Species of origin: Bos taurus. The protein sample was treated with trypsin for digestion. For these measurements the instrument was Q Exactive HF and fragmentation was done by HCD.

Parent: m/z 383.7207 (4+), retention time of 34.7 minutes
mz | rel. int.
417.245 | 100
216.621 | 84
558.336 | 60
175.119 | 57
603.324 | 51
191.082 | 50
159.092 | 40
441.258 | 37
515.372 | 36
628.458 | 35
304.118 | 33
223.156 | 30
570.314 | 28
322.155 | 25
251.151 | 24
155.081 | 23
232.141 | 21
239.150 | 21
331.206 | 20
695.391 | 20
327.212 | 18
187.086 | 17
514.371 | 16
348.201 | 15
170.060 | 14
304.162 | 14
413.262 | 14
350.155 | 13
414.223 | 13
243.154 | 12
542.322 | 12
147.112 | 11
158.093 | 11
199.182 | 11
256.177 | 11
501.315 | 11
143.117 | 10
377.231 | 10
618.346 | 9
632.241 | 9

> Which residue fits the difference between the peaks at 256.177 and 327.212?
The peaks are 71.035 apart, matching alanine (A) with residue mass 71.037.

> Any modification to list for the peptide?
No, none.

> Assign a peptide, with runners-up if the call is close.
VRAWGPGLHGGIVGR (confidence 99%)

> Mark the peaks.
  158.09 y1-NH3
  159.09 Imm-W
  175.12 y1
  232.14 y2
  239.15 b2-NH3
  256.18 b2
  327.21 b3
  331.21 y3
  348.20 y7 2+
  414.22 int RAW
  501.32 y5
  542.32 a5
  558.34 y6
  570.31 b5
  603.32 y12 2+
  695.39 y7